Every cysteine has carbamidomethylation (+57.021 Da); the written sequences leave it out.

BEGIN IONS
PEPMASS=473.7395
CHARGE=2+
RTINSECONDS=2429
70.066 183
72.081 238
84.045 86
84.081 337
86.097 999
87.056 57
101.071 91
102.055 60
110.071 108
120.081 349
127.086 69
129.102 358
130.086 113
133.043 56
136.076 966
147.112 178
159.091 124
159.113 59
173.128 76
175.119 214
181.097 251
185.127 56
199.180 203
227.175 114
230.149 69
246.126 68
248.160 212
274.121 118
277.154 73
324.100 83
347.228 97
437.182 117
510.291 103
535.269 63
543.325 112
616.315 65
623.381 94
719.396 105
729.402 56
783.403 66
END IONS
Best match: YCIYVTK, probability 0.99
Modifications: only the fixed ones; Backbone bonds with an ion: 6 of 6; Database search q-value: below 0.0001; From protein: Uncharacterized protein (DPMN_013757, A0A9D4S3Y4); Protein positions: 553-559; Precursor neutral mass: 945.464 Da; Residues the ladder does not order: none
What each peak is:
mz,ion
72.081,Imm-V
84.081,Imm-K-NH3
86.097,Imm-L/I
129.102,y1-H2O+
130.086,y1-NH3+
133.043,Imm-C(cam)
136.076,Imm-Y
147.112,y1+
230.149,y2-H2O+
246.126,internal-CI-CO
248.160,y2+
274.121,internal-CI
277.154,internal-IY
324.100,b2+
347.228,y3+
437.182,b3+
510.291,y4+
783.403,y6+

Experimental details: The sample was taken from Dreissena polymorpha. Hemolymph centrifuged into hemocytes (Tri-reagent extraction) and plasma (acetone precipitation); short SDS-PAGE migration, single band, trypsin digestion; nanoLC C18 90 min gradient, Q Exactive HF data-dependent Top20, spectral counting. The digestion used trypsin. Instrument = Q Exactive HF.